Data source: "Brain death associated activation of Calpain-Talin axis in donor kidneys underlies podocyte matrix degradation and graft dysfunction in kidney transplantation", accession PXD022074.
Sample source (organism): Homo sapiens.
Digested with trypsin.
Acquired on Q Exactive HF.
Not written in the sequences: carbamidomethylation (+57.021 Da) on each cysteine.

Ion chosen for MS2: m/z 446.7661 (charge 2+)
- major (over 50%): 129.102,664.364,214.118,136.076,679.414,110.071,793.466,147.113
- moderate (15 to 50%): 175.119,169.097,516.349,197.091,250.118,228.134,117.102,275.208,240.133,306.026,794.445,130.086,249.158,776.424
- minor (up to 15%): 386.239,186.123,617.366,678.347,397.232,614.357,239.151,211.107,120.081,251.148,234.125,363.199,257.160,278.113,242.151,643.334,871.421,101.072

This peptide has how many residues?
Residue count: 7.

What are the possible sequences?
VNYLQKK
Estimated confidence: 99%

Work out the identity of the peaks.
129.10 is y1-H2O, 214.12 is b2, 136.08 is imm(Y), 679.41 is y5, 147.11 is y1, 516.35 is y4, 197.09 is b2-NH3, 250.12 is int. NY-CO, 275.21 is y2, 130.09 is y1-NH3, 776.42 is y6-NH3, 386.24 is y3-NH3, 186.12 is a2, 397.23 is y6^2, 257.16 is int. QK, 278.11 is int. NY, 242.15 is int. LQ, 101.07 is imm(Q)

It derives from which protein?
Long-chain fatty acid transport protein 2 (SLC27A2, O14975), residues 384 to 390.